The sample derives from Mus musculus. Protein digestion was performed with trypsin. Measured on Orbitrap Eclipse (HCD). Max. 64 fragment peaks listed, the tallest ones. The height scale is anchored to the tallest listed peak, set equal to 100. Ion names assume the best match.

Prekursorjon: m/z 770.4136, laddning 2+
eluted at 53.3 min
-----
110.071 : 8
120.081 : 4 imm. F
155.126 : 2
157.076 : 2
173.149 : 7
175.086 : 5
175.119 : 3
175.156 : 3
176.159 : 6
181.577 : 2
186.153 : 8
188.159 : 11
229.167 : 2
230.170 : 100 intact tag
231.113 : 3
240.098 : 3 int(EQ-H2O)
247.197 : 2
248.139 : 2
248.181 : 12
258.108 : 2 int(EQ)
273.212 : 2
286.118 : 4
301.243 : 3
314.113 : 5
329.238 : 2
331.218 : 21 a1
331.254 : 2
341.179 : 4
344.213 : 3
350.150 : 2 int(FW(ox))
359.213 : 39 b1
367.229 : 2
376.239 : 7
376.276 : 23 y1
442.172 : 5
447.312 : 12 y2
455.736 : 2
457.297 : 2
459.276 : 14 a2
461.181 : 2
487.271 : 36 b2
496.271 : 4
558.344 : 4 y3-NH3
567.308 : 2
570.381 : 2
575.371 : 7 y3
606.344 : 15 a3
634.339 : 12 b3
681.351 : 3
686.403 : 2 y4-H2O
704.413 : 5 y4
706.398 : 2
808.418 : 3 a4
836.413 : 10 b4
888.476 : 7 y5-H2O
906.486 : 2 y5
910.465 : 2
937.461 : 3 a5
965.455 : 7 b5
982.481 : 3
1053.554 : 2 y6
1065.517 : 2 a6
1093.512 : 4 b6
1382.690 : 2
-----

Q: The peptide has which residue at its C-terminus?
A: Residue: lysine (K).

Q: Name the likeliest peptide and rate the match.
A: (tmt)-EQFW(ox)EQAK(tmt), 0.90

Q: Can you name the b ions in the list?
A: b1, b2, b3, b4, b5 and b6.

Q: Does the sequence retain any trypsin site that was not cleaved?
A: There are none.

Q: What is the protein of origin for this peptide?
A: Drebrin (Dbn1, Q9QXS6), residues 178 to 185.

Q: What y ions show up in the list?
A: y1, y2, y3, y4, y5 and y6.